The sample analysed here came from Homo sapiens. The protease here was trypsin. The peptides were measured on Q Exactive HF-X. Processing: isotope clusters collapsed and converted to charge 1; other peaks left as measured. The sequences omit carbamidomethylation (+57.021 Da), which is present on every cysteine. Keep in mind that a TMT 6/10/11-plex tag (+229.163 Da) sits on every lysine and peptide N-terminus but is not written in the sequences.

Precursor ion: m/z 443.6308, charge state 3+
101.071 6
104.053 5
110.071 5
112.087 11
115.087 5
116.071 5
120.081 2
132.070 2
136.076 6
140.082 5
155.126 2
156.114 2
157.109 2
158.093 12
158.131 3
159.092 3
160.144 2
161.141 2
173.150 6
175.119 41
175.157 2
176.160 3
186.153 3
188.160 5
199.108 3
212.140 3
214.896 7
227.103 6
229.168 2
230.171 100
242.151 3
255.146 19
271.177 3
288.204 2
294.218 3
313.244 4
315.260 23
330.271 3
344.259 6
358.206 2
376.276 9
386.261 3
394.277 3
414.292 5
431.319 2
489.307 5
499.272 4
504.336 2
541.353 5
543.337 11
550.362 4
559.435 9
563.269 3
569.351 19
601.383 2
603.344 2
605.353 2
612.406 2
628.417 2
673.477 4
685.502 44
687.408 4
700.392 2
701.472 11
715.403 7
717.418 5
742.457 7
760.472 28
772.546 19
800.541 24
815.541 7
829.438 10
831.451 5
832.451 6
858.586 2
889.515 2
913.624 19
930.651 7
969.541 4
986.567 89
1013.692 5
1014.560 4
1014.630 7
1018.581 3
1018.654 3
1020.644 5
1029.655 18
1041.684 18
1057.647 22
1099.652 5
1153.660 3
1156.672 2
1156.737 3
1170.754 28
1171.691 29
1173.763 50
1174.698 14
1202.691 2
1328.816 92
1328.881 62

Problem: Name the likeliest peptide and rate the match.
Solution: KNVLQLR [secure]

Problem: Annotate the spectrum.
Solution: 230.171 [whole tag]; 1328.881 [parent]; 175.119 [y1]; 800.541 [b3]; 772.546 [a3]; 913.624 [b4]; 1041.684 [b5]; 158.093 [y1-NH3]; 701.472 [b2]; 112.087 [imm(R-NH3)]; 559.435 [a1]; 742.457 [y6]; 101.071 [imm(Q)]; 1013.692 [a5]; 673.477 [a2]; 271.177 [y2-NH3]; 294.218 [b1 2+]; 288.204 [y2]; 628.417 [y5]; 157.109 [y1-H2O]

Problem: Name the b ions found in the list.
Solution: b1, b2, b3, b4 and b5.